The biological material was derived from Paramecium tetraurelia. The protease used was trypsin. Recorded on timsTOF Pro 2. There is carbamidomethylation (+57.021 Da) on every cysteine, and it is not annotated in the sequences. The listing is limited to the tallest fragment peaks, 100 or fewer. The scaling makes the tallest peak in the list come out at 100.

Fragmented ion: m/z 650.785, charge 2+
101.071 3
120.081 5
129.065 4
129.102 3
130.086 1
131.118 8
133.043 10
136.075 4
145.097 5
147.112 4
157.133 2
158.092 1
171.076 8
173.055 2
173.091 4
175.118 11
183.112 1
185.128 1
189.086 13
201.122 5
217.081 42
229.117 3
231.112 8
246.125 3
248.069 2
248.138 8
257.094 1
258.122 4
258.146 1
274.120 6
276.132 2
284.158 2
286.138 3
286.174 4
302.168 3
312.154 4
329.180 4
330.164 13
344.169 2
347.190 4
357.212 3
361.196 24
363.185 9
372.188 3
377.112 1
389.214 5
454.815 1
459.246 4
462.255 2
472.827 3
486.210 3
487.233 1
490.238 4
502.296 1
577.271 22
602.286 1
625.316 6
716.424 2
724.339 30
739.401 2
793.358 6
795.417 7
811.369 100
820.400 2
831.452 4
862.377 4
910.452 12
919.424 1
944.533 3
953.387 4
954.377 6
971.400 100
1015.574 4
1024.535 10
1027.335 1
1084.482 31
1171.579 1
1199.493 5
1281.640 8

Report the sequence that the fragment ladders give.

With a charge of 2+, the precursor at m/z 650.785 amounts to 1299.555 Da as a neutral molecule.

y series, C-terminal end first, starting from the mass of water plus a proton (19.018):
y1 175.118: +156.100 = R
y2 361.196: +186.078 = W
y3 490.238: +129.042 = E
y4 577.271: +87.033 = S
y5 724.339: +147.068 = F
y6 811.369: +87.030 = S
y7 971.400: +160.031 = C(+57.02)
y8 1084.482: +113.082 = L/I
From the end of the y ladder to the whole peptide (MH+): 216.08 = perhaps D + T, or E + S (order unknown)

b series, reading in from the N-terminus, initial value a proton (1.007):
b2 217.081: +216.074 = perhaps D + T, or E + S (order unknown)
b3 330.164: +113.083 = L/I

Putting the steps together: {216.074}LCSFSEWR. This is not a full sequence. I and L are not distinguished.

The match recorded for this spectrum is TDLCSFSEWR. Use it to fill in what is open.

- TD: calculated 216.075, observed 216.074
The peptide's calculated mass is 1299.555 Da.

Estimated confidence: very strong
Peaks accounted for: 120.081: imm(F) | 133.043: imm(C(cam)) | 158.092: y1-NH3 | 175.118: y1 | 189.086: a2 | 201.122: internal DL-CO | 217.081: b2 | 229.117: internal DL | 246.125: internal LC-CO | 248.069: internal CS | 274.120: internal LC | 302.168: a3 | 312.154: b3-H2O | 330.164: b3 | 344.169: y2-NH3 | 361.196: y2 | 490.238: y3 | 577.271: y4 | 724.339: y5 | 793.358: y6-H2O | 811.369: y6 | 953.387: y7-H2O | 954.377: y7-NH3 | 971.400: y7 | 1084.482: y8
Probable co-eluting peptide: QFLDGIYVSEK (2+, m/z 649.84): 147.112: y1 | 276.132: b2 | 363.185: y3 | 389.214: b3 | 462.255: y4 | 625.316: y5 | 795.417: y7 | 910.452: y8